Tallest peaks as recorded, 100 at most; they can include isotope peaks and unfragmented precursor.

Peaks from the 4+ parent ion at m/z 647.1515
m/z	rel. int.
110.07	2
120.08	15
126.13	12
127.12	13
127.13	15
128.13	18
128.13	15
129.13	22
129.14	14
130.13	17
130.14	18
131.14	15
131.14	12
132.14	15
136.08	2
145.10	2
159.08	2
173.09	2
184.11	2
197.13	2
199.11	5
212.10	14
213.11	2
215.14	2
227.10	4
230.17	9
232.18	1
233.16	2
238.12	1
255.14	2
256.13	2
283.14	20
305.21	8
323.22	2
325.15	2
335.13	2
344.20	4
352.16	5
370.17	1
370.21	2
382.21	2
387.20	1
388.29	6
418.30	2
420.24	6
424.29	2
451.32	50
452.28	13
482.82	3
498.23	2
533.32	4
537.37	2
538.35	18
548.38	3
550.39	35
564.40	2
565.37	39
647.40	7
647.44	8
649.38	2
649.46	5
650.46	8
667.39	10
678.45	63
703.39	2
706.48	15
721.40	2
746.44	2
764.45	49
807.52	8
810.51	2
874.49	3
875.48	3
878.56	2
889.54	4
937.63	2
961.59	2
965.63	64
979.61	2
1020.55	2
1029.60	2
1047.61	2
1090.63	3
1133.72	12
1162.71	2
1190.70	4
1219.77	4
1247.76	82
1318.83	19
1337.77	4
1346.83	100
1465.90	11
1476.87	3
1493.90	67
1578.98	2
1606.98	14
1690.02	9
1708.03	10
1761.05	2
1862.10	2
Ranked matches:
1. [TMTpro]-DIK[TMTpro]PANVFITATGVVK[TMTpro] (prob. 99%)
Chemical formula: C101[13C]21H204N22[15N]6O31
Backbone bonds with an ion: 14 of 15
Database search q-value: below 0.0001
Peak assignments:
imm. F: 120.08
tag reporter: 126.13
tag reporter: 127.12
tag reporter: 127.13
tag reporter: 128.13
tag reporter: 128.13
tag reporter: 129.13
tag reporter: 129.14
tag reporter: 130.13
tag reporter: 130.14
tag reporter: 131.14
tag reporter: 131.14
tag reporter: 132.14
int(TA-CO): 145.10
int(TG): 159.08
int(TA): 173.09
int(IT-H2O): 197.13
int(IT): 215.14
int(PAN): 283.14
tag ion: 305.21
int(PANV): 382.21
b1: 420.24
y1: 451.32
b2: 533.32
y2: 550.39
y3: 649.46
y4: 706.48
y5: 807.52
y6: 878.56
a3: 937.63
y7-H2O: 961.59
b3: 965.63
y7: 979.61
b5: 1133.72
a6: 1219.77
b6: 1247.76
a7: 1318.83
b7: 1346.83
a8: 1465.90
b8-NH3: 1476.87
b8: 1493.90
a9: 1578.98
b9: 1606.98
b10-H2O: 1690.02
b10: 1708.03
b11-H2O: 1761.05
b12-H2O: 1862.10
Another precursor seems to contribute: [TMTpro]-FLIPNASQPESK[TMTpro] (3+, m/z 647.04): y2 538.35, b2 565.37, y3 667.39, b3 678.45, y4 764.45, b5 889.54, b7 1047.61

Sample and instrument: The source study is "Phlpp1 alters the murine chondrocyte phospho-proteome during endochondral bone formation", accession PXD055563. Source species: Mus musculus. Experimental condition: material: chondrocytes; extract: total protein (unenriched); fraction: 09. Protein cleavage by trypsin. Instrument = Orbitrap Fusion Lumos.